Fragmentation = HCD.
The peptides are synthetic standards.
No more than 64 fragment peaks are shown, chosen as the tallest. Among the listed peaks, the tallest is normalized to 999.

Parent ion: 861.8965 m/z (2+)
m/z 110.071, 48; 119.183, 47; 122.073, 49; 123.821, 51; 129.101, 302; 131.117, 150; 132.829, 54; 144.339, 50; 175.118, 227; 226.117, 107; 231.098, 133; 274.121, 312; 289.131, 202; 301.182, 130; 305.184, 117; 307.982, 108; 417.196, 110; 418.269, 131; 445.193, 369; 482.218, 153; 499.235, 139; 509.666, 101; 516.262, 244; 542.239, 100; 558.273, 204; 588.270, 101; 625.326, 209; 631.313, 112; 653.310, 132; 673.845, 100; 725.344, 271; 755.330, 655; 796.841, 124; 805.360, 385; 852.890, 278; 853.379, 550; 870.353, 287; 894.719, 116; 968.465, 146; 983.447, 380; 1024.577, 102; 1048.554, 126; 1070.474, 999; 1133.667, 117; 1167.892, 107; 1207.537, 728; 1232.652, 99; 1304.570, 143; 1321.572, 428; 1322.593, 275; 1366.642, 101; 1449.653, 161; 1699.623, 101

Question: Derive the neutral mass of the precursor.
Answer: 1721.778 Da; that is (m/z − 1.00728) times 2.

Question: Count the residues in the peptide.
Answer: A total of 13 residues.

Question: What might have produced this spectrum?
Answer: IC[Carbamidomethyl]KNHSLDC[Carbamidomethyl]LC[Carbamidomethyl]FR
Assignment confidence: almost certain, 99%
Competing matches: none in contention

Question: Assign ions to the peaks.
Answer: 175.118 (y1), 482.218 (y3), 755.330 (y5), 870.353 (y6), 983.447 (y7), 1070.474 (y8), 1207.537 (y9), 1321.572 (y10), 1449.653 (y11), 725.344 (y11 2+), 805.360 (y12 2+), 274.121 (b2), 516.262 (b4), 653.310 (b5), 968.465 (b8), 1304.570 (y10-NH3), 796.841 (y12-NH3 2+), 499.235 (b4-NH3), 625.326 (a5), 852.890 (p-H2O 2+), 853.379 (p-NH3 2+), 289.131 (internal C[Carbamidomethyl]K), 110.071 (Imm-H)

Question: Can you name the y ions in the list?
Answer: y1, y3, y5, y6, y7, y8, y9, y10, y11 and y12.

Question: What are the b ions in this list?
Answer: b2, b4, b5 and b8.